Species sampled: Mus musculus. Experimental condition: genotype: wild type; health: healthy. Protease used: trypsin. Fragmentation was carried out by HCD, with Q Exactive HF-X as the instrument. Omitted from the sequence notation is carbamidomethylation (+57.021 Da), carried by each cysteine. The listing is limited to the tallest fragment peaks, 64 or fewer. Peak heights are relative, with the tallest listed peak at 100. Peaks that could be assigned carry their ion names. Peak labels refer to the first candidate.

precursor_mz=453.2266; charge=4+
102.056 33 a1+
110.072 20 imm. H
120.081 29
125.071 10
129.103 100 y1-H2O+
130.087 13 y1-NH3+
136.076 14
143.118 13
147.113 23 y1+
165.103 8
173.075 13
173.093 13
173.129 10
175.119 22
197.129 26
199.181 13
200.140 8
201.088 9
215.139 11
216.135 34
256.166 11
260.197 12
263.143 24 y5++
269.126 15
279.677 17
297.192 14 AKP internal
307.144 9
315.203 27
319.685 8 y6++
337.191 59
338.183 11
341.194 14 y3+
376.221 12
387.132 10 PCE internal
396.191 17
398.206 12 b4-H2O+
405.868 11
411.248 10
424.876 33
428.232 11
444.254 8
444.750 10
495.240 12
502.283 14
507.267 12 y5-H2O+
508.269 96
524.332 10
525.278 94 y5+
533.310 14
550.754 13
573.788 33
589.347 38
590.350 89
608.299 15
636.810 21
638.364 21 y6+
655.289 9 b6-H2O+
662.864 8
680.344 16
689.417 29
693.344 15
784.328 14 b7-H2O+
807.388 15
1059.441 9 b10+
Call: ESAKPCEAEGILPSHGK
Assignment confidence: 0.90
Formula: C76H124N22O27S | Backbone bonds with an ion: 5 of 16